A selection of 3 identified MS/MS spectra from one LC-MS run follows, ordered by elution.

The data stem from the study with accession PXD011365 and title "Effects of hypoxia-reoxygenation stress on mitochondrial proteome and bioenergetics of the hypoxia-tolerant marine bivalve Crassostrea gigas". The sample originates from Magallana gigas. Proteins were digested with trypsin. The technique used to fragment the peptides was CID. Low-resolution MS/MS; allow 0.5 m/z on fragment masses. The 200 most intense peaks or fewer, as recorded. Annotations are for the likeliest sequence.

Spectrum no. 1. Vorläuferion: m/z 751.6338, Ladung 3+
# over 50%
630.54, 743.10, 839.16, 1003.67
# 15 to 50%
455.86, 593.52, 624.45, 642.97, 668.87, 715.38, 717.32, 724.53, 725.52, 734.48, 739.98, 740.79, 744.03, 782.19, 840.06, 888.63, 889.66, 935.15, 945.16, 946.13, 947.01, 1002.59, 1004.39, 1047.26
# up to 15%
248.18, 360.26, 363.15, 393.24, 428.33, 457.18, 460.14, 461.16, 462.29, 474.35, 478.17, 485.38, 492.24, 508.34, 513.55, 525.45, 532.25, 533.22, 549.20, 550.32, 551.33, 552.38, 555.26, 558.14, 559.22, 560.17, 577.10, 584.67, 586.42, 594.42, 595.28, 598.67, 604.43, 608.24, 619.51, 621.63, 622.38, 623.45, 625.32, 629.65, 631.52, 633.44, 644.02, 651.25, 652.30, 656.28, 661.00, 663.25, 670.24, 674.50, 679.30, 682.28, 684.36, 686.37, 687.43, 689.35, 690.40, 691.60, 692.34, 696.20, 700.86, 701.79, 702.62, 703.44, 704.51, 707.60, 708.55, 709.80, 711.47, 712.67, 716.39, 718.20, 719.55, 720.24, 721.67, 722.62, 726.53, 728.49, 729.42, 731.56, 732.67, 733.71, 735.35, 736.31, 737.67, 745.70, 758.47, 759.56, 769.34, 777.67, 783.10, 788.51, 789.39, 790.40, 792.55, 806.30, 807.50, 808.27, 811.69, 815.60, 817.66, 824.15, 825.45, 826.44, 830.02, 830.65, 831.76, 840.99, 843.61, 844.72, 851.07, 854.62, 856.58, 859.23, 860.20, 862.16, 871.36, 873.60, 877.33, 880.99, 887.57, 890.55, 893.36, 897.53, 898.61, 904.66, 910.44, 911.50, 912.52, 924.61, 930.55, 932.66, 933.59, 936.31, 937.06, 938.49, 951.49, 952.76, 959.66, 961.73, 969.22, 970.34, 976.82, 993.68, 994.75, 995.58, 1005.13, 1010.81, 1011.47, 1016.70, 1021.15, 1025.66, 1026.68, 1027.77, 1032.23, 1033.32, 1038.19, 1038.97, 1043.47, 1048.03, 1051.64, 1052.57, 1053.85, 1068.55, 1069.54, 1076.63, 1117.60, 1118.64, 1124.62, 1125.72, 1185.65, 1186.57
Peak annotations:
y6: 622.38
y8 +C[Carbamidomethyl]K: 910.44
y8 2+: 455.86
y10 2+ +C[Carbamidomethyl]D: 593.52
y11 2+ +V: 642.97
y12 2+ +Y: 724.53
y13 2+ +D: 782.19
y14 2+ +N: 839.16
y15 2+ +V: 888.63
y17 2+ +DD: 1003.67
y18 2+ +S: 1047.26
b3 +C[Carbamidomethyl]SD: 363.15
b4 +D: 478.17
b7 +VND: 806.30
y12-H2O 2+: 715.38
b5-H2O: 559.22
b12-H2O 2+: 743.10
y6 13C: 623.45
Top candidate: C[Carbamidomethyl]SDDVNDYVC[Carbamidomethyl]DC[Carbamidomethyl]KPGYTGK
Confidence: 0.99
Next best: -
Backbone bonds with an ion: 11 of 18; Organism: Magallana gigas; Measured neutral mass: 2251.880 Da

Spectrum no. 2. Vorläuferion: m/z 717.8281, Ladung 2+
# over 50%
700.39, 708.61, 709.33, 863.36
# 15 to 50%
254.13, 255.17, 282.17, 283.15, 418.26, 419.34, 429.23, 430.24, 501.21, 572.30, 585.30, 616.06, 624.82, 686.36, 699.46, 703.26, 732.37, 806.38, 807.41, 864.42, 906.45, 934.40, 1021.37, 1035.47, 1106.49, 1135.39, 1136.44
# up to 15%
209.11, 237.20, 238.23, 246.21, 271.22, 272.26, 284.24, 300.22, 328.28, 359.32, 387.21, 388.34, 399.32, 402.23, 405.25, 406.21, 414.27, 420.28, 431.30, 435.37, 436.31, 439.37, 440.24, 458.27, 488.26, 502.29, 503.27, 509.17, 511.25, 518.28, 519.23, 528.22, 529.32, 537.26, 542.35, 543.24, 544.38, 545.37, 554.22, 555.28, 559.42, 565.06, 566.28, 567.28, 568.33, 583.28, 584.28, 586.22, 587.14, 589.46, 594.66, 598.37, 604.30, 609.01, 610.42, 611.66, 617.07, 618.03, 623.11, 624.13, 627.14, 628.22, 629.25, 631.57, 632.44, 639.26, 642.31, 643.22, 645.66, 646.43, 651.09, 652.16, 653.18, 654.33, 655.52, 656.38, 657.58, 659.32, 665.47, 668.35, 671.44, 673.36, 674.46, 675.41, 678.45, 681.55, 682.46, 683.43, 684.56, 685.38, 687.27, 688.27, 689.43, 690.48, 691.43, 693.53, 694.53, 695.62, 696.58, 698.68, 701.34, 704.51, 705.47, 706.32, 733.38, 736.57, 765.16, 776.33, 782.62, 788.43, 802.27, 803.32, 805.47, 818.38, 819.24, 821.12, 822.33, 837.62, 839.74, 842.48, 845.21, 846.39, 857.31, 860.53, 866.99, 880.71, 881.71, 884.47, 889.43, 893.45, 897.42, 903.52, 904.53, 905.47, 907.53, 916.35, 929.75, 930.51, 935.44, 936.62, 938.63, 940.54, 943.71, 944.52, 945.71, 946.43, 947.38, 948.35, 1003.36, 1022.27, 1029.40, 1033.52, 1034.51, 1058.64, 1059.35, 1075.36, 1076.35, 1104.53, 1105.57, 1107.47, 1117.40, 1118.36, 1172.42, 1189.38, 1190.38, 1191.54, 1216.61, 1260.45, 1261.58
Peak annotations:
y2 +AR: 246.21
y3 +L: 359.32
y4 +E: 488.26
y6 +DE: 732.37
y7 +M: 863.36
y8 +A: 934.40
y9 +S: 1021.37
y10 +N: 1135.39
y10 2+: 568.33
y11 2+ +L: 624.82
b3 +DAL: 300.22
b4 +N: 414.27
b5 +S: 501.21
b6 +A: 572.30
b7 +M: 703.26
b8 +D: 818.38
b9 +E: 947.38
b10 +E: 1076.35
b11 +L: 1189.38
b12 +A: 1260.45
y8-H2O: 916.35
b3-H2O: 282.17
b6-H2O: 554.22
b6-NH3: 555.28
b10-NH3: 1059.35
b11-NH3: 1172.42
precursor-H2O 2+: 708.61
b5 13C: 502.29
y6 13C: 733.38
b8 13C: 819.24
y7 13C: 864.42
y8 13C: 935.44
y9 13C: 1022.27
y10 13C: 1136.44
b11 13C: 1190.38
b12 13C: 1261.58
Top candidate: DALNSAMDEELAR
Confidence: 0.99
Next best: -
Backbone bonds with an ion: 11 of 12; Measured neutral mass: 1433.642 Da

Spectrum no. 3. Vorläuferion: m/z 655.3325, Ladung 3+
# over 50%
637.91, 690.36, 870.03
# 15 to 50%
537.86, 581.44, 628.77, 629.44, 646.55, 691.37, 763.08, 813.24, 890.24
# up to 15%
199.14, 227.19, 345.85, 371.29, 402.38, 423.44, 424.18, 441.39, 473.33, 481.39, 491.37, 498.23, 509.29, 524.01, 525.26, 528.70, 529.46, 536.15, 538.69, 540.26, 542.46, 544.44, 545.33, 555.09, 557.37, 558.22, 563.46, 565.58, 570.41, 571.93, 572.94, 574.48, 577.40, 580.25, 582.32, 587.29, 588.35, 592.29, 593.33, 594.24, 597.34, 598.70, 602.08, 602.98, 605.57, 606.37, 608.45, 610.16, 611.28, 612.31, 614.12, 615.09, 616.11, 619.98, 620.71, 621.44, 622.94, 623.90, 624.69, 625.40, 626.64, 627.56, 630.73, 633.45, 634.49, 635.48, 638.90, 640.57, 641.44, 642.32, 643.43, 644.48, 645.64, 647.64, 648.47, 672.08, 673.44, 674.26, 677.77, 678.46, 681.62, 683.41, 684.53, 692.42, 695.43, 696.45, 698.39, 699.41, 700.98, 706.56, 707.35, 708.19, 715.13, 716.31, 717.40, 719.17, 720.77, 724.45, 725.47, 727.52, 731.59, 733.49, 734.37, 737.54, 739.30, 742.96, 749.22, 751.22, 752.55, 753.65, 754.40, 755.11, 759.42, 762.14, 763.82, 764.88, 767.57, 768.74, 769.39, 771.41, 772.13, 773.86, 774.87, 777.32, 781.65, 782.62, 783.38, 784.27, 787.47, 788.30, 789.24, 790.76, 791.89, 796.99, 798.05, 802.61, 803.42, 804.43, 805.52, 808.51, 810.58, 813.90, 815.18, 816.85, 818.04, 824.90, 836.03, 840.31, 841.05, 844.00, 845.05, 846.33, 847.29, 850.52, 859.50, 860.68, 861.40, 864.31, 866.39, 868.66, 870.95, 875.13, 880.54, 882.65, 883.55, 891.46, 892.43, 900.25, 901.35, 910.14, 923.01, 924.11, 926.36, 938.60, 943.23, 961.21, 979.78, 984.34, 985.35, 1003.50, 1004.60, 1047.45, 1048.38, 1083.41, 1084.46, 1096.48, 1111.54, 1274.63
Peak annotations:
y5: 593.33
y6 +P: 690.36
y6 2+: 345.85
b7: 846.33
b9 2+ +DL: 537.86
b10 2+ +S: 581.44
b11 +L: 1274.63
b11 2+: 637.91
b11-H2O 2+: 628.77
y6 13C: 691.37
Top candidate: SKKEEEDDLSLPGFLEK
Confidence: 0.99
Next best: -
Backbone bonds with an ion: 5 of 16; Measured neutral mass: 1962.976 Da